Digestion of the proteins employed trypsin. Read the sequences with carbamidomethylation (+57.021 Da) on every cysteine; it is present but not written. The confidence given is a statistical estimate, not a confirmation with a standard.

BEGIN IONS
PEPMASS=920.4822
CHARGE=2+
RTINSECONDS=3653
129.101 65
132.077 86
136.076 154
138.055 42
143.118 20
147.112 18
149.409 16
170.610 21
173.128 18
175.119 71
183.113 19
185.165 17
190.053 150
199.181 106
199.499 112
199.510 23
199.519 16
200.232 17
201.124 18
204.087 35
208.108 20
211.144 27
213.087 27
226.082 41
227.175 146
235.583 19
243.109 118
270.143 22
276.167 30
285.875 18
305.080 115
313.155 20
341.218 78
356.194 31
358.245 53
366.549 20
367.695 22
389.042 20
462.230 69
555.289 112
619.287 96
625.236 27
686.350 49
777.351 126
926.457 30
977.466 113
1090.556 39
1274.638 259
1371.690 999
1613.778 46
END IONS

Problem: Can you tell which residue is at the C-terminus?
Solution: R, arginine.

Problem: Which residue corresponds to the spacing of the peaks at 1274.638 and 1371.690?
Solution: Spacing 97.052 -> proline (P), residue mass 97.053.

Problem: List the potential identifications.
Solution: ILNQPPSLSIWEGETR
Assignment confidence: confident, 99%

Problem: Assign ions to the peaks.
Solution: internal-SL-CO 173.128, y1 175.119, internal-SL-H2O 183.113, a2 199.181, internal-SL 201.124, b2 227.175, internal-NQ 243.109, y2 276.167, b3 341.218, internal-LNQ 356.194, y4 462.230, y12²⁺ 686.350, y6 777.351, y8 977.466, y9 1090.556, y11 1274.638, y12 1371.690, y14 1613.778

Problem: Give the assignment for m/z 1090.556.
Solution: Assignment for m/z 1090.556: y9, i.e. the last 9 residues (LSIWEGETR), charge 1+.